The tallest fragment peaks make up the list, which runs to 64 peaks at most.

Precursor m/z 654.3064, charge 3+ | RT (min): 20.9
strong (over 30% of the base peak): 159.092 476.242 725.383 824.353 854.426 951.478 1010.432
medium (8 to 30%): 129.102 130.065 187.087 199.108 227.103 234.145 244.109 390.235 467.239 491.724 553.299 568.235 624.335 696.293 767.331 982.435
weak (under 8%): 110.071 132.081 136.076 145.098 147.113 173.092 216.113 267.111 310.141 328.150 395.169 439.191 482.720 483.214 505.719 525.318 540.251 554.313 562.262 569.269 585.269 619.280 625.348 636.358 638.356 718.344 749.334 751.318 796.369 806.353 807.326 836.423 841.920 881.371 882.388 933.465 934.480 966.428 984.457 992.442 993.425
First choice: TAEHEQAGWPETAYGVSK [very strong, 99%]
Modified residues: none
Calculated monoisotopic mass: 1959.8963 Da
Mass error: +0.6 ppm
Explained intensity: 82%
Observed mass: 1959.897 Da
Residues the ladder does not order: T1-A2, E3-H4, G15-V16
Annotated peaks: Imm-H 110.071, y1-H2O 129.102, Imm-Y 136.076, a2 145.098, y1 147.113, Imm-W 159.092, b2 173.092, internal PE-CO 199.108, internal GW-CO 216.113, internal PE 227.103, y2 234.145, internal GW 244.109, internal EH 267.111, internal PET-H2O 310.141, internal PET 328.150, y4 390.235, internal HEQ 395.169, b4 439.191, y9-H2O++ 467.239, y9++ 476.242, b9++ 505.719, y5 553.299, b5 568.235, y6 624.335, b6 696.293, y7 725.383, b7 767.331, b8-NH3 807.326, b8 824.353, y8 854.426, y9-H2O 933.465, y9 951.478, a9 982.435, b9 1010.432

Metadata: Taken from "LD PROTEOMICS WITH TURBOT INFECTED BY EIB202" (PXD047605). The sample was obtained from Scophthalmus maximus. Conditions of this sample: material: liver lipid droplets; time: 48 hours post-injection; treatment: PBS injection (control). Digestion protease: trypsin. The mass spectrometer used was Q Exactive HF, with HCD as the fragmentation method.